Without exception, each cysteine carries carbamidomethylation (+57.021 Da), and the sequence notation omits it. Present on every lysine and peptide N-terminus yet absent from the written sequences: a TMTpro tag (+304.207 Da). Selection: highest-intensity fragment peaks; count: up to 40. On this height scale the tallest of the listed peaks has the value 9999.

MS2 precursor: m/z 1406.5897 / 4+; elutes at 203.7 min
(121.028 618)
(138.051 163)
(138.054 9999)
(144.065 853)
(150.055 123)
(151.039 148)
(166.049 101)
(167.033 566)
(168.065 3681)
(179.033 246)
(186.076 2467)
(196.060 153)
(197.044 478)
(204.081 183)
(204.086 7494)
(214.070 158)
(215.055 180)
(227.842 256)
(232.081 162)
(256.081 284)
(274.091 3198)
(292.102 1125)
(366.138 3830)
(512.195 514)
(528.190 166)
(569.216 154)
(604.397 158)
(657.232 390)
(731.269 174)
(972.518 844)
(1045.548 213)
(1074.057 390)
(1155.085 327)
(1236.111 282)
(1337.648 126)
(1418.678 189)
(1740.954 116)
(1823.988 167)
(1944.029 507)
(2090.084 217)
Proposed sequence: no peptide assigned
Precursor neutral mass: 5622.330 Da

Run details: Sample from Homo sapiens. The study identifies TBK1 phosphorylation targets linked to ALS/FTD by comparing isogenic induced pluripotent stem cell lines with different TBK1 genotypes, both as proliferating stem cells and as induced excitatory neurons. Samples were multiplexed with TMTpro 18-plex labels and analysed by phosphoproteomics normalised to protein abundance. Sample details: method: TMTpro 18-plex, Orbitrap HCD MS2. Proteins were subjected to digestion with trypsin. Fragmentation method: HCD.